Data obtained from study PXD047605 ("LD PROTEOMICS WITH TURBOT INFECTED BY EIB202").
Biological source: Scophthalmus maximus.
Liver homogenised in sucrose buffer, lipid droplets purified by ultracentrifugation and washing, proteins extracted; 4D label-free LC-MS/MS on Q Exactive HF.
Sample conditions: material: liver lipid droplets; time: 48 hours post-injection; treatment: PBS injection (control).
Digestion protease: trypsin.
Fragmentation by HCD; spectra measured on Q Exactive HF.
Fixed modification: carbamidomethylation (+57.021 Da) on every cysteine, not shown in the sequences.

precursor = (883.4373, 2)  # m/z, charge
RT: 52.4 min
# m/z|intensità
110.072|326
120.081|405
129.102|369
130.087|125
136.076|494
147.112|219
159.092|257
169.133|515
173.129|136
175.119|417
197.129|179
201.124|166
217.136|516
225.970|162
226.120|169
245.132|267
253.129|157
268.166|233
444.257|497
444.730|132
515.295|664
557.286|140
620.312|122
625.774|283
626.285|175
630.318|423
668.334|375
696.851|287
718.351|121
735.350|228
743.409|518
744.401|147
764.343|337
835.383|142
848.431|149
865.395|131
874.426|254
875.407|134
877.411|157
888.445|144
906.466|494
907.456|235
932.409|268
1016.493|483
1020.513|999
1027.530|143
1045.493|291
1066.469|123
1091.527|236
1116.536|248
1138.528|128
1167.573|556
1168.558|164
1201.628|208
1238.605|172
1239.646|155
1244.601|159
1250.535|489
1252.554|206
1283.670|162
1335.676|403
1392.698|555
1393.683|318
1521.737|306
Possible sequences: {"IMEGPAFNYLDAPATR": "very strong, 99%"}
Elemental formula: C79H120N20O24S; Measured neutral mass: 1764.860 Da; Order not shown by the fragments: I1-M2, P13-T15
Assigned peaks:
imm F: 120.081
imm Y: 136.076
y1: 175.119
a2: 217.136
int(GPA): 226.120
b2: 245.132
y4: 444.257
y8-H2O^2: 444.730
y5: 515.295
y6: 630.318
y12^2: 668.334
y13^2: 696.851
y7: 743.409
precursor-H2O^2: 874.426
y8-H2O: 888.445
y8: 906.466
y9: 1020.513
y10: 1167.573
y11: 1238.605
y12: 1335.676
y13: 1392.698
y14: 1521.737